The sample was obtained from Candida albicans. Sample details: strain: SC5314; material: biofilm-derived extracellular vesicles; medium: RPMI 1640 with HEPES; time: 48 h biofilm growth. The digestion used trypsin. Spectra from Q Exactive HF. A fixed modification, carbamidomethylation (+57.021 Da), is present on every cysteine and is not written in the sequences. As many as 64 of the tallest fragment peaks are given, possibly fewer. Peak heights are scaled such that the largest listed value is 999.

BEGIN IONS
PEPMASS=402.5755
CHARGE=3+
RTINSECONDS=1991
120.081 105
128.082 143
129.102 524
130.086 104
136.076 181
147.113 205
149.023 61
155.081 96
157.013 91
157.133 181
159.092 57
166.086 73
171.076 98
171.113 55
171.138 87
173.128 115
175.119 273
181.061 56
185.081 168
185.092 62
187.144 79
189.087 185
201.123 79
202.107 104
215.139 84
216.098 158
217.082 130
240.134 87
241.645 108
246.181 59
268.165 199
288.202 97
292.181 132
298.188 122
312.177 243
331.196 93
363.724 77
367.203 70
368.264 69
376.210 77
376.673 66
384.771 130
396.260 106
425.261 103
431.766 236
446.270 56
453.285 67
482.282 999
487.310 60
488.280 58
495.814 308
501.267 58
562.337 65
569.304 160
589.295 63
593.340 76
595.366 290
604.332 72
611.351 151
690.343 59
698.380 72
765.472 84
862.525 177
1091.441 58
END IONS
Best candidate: SQKPGLLGLHR, very high
PTMs: none
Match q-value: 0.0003
Protein match: Glutathione peroxidase (GPX2, Q59WW8)
Organism: Candida albicans
Measured neutral mass: 1204.705 Da
Stretches of unproven order: S1-Q2, G5-L6
Peak identities: y4 (482.282), y9^2 (495.814), y5 (595.366), y1 (175.119), y2 (312.177), y8^2 (431.766), internal-PGL (268.165), y8 (862.525), b2 (216.098), b6 (611.351), y5^2 (298.188), y4^2 (241.645), internal-KPGL (396.260), y3 (425.261), y7 (765.472), b6-H2O (593.340)